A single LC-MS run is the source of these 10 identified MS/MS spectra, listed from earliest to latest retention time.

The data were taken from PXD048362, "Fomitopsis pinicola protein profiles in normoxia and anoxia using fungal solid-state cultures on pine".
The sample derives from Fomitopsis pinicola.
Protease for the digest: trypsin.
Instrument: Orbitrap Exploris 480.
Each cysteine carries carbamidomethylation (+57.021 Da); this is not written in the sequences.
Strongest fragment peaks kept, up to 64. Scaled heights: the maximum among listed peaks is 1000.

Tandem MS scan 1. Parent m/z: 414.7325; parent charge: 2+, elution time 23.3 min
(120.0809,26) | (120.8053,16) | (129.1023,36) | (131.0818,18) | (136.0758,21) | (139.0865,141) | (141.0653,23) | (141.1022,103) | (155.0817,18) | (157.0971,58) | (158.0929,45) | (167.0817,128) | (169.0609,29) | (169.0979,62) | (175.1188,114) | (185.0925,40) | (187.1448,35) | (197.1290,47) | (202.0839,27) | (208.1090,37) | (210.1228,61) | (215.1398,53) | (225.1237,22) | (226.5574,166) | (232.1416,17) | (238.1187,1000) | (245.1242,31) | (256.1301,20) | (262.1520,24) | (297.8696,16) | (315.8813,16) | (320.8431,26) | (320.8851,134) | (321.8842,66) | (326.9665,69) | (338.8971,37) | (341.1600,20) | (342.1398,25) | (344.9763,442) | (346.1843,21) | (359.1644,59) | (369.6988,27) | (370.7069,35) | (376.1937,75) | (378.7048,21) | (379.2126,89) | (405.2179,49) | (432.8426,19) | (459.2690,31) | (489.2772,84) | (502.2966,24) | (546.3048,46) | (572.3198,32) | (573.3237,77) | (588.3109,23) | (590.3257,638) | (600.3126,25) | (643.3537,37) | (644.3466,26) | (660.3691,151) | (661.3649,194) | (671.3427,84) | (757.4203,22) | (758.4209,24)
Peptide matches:
1) APSADVLR, 0.98
Monoisotopic mass: 827.4501 Da
Precursor error: +0.4 ppm
Residues whose order the peaks leave open: D5-L7
Assigned peaks: 141.1022 a2+ | 158.0929 y1-NH3+ | 169.0979 b2+ | 175.1188 y1+ | 238.1187 b3-H2O+ | 256.1301 b3+ | 370.7069 y7-NH3++ | 379.2126 y7++ | 502.2966 y4+ | 643.3537 y6-NH3+ | 660.3691 y6+ | 757.4203 y7+

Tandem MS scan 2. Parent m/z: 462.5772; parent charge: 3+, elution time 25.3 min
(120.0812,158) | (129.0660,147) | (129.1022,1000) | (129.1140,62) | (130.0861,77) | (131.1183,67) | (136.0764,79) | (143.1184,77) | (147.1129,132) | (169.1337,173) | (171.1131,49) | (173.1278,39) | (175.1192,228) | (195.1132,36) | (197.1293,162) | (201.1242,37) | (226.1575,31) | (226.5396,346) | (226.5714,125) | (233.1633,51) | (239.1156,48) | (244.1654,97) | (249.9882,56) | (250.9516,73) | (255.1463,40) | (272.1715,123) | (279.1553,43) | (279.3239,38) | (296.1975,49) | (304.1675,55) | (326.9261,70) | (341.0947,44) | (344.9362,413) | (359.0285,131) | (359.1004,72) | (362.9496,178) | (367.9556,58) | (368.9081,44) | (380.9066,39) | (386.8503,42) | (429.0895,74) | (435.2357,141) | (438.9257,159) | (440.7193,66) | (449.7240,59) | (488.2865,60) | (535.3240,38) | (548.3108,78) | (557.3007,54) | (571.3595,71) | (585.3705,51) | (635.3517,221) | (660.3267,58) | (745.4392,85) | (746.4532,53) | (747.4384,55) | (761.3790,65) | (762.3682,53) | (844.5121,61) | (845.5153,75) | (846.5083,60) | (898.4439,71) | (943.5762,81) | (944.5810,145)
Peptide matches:
1) IGVFAHTGDNQVK, 0.90
Monoisotopic mass: 1384.7099 Da
Precursor error: -0.1 ppm
Residues whose order the peaks leave open: I1-G2, V3-A5, G8-D9, N10-V12
Assigned peaks: 120.0812 immonium F | 129.1022 y1-H2O+ | 130.0861 y1-NH3+ | 143.1184 a2+ | 147.1129 y1+ | 171.1131 b2+ | 304.1675 b6-H2O++ | 440.7193 b9-H2O++ | 449.7240 b9++ | 488.2865 b5+ | 660.3267 y6+ | 761.3790 y7+ | 898.4439 b9+

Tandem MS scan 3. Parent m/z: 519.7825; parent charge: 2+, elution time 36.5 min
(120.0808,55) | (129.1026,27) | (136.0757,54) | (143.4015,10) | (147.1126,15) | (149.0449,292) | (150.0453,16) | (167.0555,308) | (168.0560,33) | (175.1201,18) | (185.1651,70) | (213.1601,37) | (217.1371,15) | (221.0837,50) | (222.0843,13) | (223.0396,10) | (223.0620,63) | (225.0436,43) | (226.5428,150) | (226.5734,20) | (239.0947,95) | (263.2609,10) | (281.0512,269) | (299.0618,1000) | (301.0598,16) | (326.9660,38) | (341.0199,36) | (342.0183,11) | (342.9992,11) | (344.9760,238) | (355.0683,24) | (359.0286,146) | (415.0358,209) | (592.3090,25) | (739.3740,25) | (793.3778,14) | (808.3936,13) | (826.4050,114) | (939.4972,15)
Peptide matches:
1) VLSFATGTSR, 0.90
Monoisotopic mass: 1037.5506 Da
Precursor error: -0.1 ppm
Residues whose order the peaks leave open: A5-S9
Assigned peaks: 120.0808 immonium F | 175.1201 y1+ | 185.1651 a2+ | 213.1601 b2+ | 592.3090 y6+ | 739.3740 y7+ | 808.3936 y8-H2O+ | 826.4050 y8+ | 939.4972 y9+

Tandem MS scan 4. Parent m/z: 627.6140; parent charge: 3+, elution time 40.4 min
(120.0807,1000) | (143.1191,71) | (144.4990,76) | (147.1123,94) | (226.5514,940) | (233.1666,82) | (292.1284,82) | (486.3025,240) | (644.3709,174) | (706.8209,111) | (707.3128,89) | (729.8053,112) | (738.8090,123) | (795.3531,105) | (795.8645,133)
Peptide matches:
1) SGFLGEHSCM(ox)DGTPTLR, 0.90
Monoisotopic mass: 1879.8193 Da
Precursor error: +0.5 ppm
Residues whose order the peaks leave open: S1-F3, G5-D11, G12-T13, P14-R17
Assigned peaks: 120.0807 immonium F | 292.1284 b3+ | 486.3025 y4+ | 644.3709 y6+ | 729.8053 y13-H2O++ | 738.8090 y13++ | 795.3531 y14++

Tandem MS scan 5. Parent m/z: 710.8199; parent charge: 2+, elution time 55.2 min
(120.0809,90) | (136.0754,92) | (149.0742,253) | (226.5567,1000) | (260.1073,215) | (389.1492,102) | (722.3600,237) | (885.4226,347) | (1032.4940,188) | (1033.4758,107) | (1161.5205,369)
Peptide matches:
1) MQEFYNASFGAR, 0.90
Monoisotopic mass: 1419.6241 Da
Precursor error: +0.8 ppm
Residues whose order the peaks leave open: M1-Q2, N6-R12
Assigned peaks: 120.0809 immonium F | 136.0754 immonium Y | 260.1073 b2+ | 389.1492 b3+ | 722.3600 y7+ | 885.4226 y8+ | 1032.4940 y9+

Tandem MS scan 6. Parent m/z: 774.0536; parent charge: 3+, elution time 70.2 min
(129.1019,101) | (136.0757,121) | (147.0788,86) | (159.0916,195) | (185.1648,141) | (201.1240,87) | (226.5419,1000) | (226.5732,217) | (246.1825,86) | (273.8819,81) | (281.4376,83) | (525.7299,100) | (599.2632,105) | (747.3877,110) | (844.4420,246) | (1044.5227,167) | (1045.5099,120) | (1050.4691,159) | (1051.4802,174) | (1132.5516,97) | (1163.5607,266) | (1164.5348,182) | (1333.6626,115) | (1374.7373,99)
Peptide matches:
1) RYDEAASWALIAEPTTSPDVK, 0.90
Monoisotopic mass: 2319.1383 Da
Precursor error: +0.3 ppm
Residues whose order the peaks leave open: R1-A9, A12-E13, T15-D19, V20-K21
Assigned peaks: 129.1019 y1-H2O+ | 136.0757 immonium Y | 159.0916 immonium W | 246.1825 y2+ | 525.7299 b9++ | 747.3877 y7+ | 844.4420 y8+ | 1044.5227 y10+ | 1050.4691 b9+ | 1051.4802 b9+ isotope | 1163.5607 b10+

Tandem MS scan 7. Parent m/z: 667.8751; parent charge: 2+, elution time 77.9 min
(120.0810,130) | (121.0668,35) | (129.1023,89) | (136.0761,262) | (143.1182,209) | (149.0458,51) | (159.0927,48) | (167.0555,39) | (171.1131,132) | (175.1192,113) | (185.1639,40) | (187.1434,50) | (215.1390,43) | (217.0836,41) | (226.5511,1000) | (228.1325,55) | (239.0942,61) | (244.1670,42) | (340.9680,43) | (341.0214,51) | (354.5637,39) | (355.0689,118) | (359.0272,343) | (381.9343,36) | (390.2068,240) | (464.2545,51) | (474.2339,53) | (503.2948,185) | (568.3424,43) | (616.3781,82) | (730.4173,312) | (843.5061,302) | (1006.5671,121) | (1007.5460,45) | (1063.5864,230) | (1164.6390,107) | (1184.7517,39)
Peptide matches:
1) GLTGYLNLISQR, 0.99
Monoisotopic mass: 1333.7354 Da
Precursor error: +0.2 ppm
Residues whose order the peaks leave open: G1-L2, S10-Q11
Assigned peaks: 136.0761 immonium Y | 143.1182 a2+ | 171.1131 b2+ | 175.1192 y1+ | 187.1434 int. LT-CO | 215.1390 int. LT | 228.1325 int. LN | 244.1670 a3+ | 390.2068 y3+ | 474.2339 b5-H2O+ | 503.2948 y4+ | 616.3781 y5+ | 730.4173 y6+ | 843.5061 y7+ | 1006.5671 y8+ | 1063.5864 y9+ | 1164.6390 y10+

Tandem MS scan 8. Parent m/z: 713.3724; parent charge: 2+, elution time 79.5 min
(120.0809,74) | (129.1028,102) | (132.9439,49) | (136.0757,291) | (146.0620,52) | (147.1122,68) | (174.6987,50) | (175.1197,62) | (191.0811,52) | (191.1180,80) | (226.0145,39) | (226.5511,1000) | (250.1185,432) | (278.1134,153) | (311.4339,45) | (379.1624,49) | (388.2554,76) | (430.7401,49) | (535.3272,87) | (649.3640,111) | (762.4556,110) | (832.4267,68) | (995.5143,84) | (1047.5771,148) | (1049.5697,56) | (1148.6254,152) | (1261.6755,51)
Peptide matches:
1) NYTGDILNFGLAK, 0.99
Monoisotopic mass: 1424.7300 Da
Precursor error: +0.2 ppm
Residues whose order the peaks leave open: N1-Y2, G4-I6, G10-A12
Assigned peaks: 120.0809 immonium F | 129.1028 y1-H2O+ | 136.0757 immonium Y | 147.1122 y1+ | 250.1185 a2+ | 278.1134 b2+ | 379.1624 b3+ | 388.2554 y4+ | 535.3272 y5+ | 649.3640 y6+ | 762.4556 y7+ | 1047.5771 y10+ | 1148.6254 y11+

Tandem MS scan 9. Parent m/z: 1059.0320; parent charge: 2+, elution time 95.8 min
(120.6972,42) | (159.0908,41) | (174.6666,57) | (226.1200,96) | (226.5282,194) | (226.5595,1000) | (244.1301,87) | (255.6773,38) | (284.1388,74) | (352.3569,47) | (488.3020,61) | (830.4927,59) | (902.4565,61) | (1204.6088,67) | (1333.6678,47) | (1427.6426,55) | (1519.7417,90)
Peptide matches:
1) GSVAPWWETSADGTALLLDK, 0.90
Monoisotopic mass: 2116.0477 Da
Precursor error: +0.8 ppm
Residues whose order the peaks leave open: G1-V3, A4-W6, T9-D12, G13-L16, L17-K20
Assigned peaks: 159.0908 immonium W | 226.1200 b3-H2O+ | 244.1301 b3+ | 488.3020 y4+ | 830.4927 y8+ | 1204.6088 y12+ | 1333.6678 y13+ | 1519.7417 y14+

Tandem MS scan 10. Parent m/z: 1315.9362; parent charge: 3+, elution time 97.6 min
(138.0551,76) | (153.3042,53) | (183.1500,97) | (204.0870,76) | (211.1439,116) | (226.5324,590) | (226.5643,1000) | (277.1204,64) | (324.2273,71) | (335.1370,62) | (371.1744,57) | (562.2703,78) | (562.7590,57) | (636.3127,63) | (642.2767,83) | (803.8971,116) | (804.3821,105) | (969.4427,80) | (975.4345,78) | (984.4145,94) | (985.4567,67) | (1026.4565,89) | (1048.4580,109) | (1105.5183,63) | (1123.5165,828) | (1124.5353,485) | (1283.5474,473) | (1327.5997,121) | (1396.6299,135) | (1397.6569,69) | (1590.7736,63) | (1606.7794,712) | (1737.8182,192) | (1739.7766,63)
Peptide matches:
1) GLSPMHDSGTGSSLGTYGNFEIMPLLCPGGFETCTVR, 0.90
Monoisotopic mass: 3944.7842 Da
Precursor error: +0.7 ppm
Residues whose order the peaks leave open: G1-L14, G15-E21, P24-L25, G30-E32, T33-R37
Assigned peaks: 183.1500 int. PL-CO | 211.1439 int. PL | 277.1204 int. FE | 324.2273 int. PLL | 335.1370 int. YGN | 371.1744 int. LCP | 562.2703 y10++ | 636.3127 y5+ | 642.2767 y11++ | 803.8971 y14++ | 969.4427 y8+ | 975.4345 b20-NH3++ | 1026.4565 y9+ | 1048.4580 b21++ | 1105.5183 y10-H2O+ | 1123.5165 y10+ | 1283.5474 y11+ | 1327.5997 b14+ | 1396.6299 y12+ | 1606.7794 y14+ | 1737.8182 y15+